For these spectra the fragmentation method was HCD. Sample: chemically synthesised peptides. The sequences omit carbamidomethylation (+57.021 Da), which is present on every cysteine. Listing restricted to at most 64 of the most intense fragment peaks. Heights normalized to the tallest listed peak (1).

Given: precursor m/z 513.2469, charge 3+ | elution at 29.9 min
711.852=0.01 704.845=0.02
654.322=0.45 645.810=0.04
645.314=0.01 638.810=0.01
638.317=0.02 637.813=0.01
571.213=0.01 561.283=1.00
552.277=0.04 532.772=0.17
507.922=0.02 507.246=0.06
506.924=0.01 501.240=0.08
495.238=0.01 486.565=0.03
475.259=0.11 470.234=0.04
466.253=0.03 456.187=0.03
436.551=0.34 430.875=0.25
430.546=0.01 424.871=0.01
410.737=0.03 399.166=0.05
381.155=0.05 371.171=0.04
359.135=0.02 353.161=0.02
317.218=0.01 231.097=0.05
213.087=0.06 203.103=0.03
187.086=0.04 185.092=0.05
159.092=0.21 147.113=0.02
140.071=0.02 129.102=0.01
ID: ETWGDENNFKGIK
Probability: 99%
Chemical formula: C68H100N18O23
Mass error: -1.3 ppm
Cleavages seen: 8 of 12
Precursor neutral mass: 1536.719 Da
Stretches of unproven order: N7-K10, G11-I12
Matched peaks: 129.102 [y1-H2O], 147.113 [y1], 159.092 [imm W], 203.103 [a2], 213.087 [b2-H2O], 231.097 [b2], 317.218 [y3], 359.135 [internal WGD], 399.166 [b3-H2O], 410.737 [y7^2+], 436.551 [y11^3+], 456.187 [b4-H2O], 466.253 [y8-H2O^2+], 470.234 [y12^3+], 475.259 [y8^2+], 507.246 [prec-H2O^3+], 532.772 [y9^2+], 552.277 [y10-H2O^2+], 561.283 [y10^2+], 571.213 [b5-H2O], 645.314 [y11-H2O^2+], 645.810 [y11-NH3^2+], 654.322 [y11^2+], 704.845 [y12^2+]